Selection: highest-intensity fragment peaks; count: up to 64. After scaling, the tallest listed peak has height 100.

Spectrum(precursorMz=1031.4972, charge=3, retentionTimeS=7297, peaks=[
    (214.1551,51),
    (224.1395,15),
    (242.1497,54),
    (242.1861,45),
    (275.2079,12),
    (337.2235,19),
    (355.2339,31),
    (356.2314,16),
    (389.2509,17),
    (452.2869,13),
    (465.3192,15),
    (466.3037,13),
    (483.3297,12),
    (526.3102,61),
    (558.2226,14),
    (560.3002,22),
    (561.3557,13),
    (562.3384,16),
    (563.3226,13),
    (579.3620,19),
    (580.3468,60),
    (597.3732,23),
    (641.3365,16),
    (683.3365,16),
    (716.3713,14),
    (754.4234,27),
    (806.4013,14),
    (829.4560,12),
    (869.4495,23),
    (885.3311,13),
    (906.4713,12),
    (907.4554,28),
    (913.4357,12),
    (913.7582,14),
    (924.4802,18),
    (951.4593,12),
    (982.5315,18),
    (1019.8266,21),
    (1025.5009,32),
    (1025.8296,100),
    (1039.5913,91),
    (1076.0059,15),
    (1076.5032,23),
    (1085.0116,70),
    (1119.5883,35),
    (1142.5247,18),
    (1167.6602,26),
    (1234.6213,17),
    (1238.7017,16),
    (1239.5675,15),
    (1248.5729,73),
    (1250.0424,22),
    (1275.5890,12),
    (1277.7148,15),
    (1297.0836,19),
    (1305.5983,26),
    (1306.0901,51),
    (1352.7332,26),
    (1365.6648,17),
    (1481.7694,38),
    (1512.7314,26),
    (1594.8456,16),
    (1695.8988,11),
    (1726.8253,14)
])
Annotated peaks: 1025.8296 p-NH3^3, 1248.5729 y21^2, 1085.0116 y18^2, 526.3102 y4, 580.3468 b5-NH3, 242.1497 b2, 214.1551 a2, 1306.0901 y22^2 isotope, 242.1861 int LK, 1119.5883 y9, 1025.5009 p-H2O^3, 355.2339 b3, 907.4554 b8-NH3, 754.4234 y6, 1305.5983 y22^2, 1512.7314 y12, 597.3732 b5, 1076.5032 y18-NH3^2, 869.4495 y7, 560.3002 y9^2, 337.2235 b3-H2O, 579.3620 b5-H2O, 1297.0836 y22-NH3^2, 924.4802 b8, 982.5315 y8, 1142.5247 y19^2, 1234.6213 y10, 1365.6648 y11, 389.2509 y3, 641.3365 y5, 356.2314 int LKN, 683.3365 y11^2, 1239.5675 y21-H2O^2, 224.1395 b2-H2O, 1076.0059 y18-H2O^2, 465.3192 b4-H2O, 806.4013 y13^2, 558.2226 int PDMVD, 1726.8253 y14, 466.3037 b4-NH3, 1275.5890 b22-NH3^2, 275.2079 y2, 483.3297 b4, 906.4713 b8-H2O
Rank 1: QILKNPDDPDMVDVFMDHLDIDHNKK
Estimated probability: 0.99
Molecular formula: C134H210N36O44S2 | Calculated monoisotopic mass: 3091.4743 Da | Precursor error: -1.5 ppm | Share of listed intensity explained: 75% | Bond coverage: 19 of 25 | Protein: Filaggrin (FLG, P20930) | Residues: 43-68 | Taxon: Homo sapiens

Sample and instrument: This one is from Homo sapiens. Recorded for this sample: material: reconstructed human epidermis. Cleaved with trypsin. Measurements were performed with Q Exactive HF as the instrument.